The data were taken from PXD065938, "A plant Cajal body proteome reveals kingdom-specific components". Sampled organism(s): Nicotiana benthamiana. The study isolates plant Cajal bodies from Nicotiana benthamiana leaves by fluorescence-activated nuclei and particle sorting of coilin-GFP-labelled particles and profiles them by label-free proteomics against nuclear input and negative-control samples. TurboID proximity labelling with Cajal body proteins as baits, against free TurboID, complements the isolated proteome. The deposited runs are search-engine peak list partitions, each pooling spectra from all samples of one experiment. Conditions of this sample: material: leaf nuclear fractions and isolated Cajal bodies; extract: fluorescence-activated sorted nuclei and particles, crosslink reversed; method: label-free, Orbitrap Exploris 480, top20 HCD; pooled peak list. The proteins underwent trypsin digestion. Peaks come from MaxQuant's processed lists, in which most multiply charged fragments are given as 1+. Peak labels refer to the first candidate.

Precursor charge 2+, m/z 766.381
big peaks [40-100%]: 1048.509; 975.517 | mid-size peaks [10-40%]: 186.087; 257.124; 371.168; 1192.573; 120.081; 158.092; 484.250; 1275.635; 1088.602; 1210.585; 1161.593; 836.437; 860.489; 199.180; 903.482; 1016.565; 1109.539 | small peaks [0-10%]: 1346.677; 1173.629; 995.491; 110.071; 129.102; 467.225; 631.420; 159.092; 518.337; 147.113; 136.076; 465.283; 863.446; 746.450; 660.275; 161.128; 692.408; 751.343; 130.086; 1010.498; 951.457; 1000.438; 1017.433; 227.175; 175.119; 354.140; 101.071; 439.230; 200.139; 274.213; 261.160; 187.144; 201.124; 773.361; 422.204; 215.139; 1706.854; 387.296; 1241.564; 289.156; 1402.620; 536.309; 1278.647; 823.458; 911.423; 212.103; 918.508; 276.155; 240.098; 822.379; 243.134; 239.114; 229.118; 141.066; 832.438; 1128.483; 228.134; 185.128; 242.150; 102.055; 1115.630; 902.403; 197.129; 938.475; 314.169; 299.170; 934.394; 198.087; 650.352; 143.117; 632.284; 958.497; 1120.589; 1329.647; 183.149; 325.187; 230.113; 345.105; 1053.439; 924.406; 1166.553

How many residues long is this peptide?
Number of residues: 13.

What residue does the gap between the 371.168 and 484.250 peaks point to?
Gap of 113.082 observed, consistent with residue mass 113.084 for leucine or isoleucine (L/I).

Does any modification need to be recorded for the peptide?
Nope.

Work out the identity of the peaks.
147.11 -> y1; 276.16 -> y2; 536.31 -> y4; 650.35 -> y5; 836.44 -> y6; 951.46 -> y7; 1048.51 -> y8; 1161.59 -> y9; 1275.64 -> y10; 1346.68 -> y11; 186.09 -> b2; 257.12 -> b3; 371.17 -> b4; 484.25 -> b5; 129.10 -> y1-H2O; 130.09 -> y1-NH3; 1329.65 -> y11-NH3; 239.11 -> b3-H2O; 240.10 -> b3-NH3; 354.14 -> b4-NH3; 467.23 -> b5-NH3; 158.09 -> a2; 200.14 -> int. NL-CO; 215.14 -> int. LE-CO; 228.13 -> int. NL; 243.13 -> int. LE; 261.16 -> int. FL; 299.17 -> int. ANL; 325.19 -> int. NLP; 660.28 -> int. PDWNF; 773.36 -> int. PDWNFL; 102.06 -> Imm-E; 120.08 -> Imm-F; 159.09 -> Imm-W

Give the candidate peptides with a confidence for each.
  NAANLPDWNFLEK - 99%

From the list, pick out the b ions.
b2, b3, b4 and b5.

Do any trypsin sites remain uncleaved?
No missed sites.

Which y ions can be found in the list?
y1, y2, y4, y5, y6, y7, y8, y9, y10 and y11.

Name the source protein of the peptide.
DNA-directed RNA polymerase subunit (LOC104248340, A0A1U7YUK7, Nicotiana sylvestris), residues 152 to 164; the same sequence is also encoded elsewhere (other genes: 2).